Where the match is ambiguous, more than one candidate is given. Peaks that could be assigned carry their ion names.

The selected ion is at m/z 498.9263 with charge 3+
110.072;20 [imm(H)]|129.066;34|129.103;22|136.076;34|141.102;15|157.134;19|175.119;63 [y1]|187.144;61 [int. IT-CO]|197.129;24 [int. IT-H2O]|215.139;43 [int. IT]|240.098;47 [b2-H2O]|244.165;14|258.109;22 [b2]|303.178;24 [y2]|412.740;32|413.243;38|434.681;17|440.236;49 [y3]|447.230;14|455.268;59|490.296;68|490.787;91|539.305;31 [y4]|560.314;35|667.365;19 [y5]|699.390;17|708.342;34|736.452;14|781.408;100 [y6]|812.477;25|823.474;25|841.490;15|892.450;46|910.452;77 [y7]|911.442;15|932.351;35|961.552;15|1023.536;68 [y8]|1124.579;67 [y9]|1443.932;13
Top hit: EQITLENQVHQR 99%
Mods: none; Molecular formula: C62H103N21O22; Monoisotopic mass: 1493.7587 Da; Bond coverage: 10 of 11; Protein: E1A-binding protein p400 (EP400, Q96L91); Observed mass: 1493.757 Da

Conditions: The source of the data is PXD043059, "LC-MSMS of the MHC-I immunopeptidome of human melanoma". Organism of origin: Homo sapiens. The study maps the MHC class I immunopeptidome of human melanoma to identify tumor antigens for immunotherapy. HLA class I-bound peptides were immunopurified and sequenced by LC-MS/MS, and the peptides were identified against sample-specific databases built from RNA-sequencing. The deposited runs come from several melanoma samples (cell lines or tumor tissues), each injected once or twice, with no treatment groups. Proteolytic digestion was not part of the sample preparation. Instrument for these spectra: orbitrap.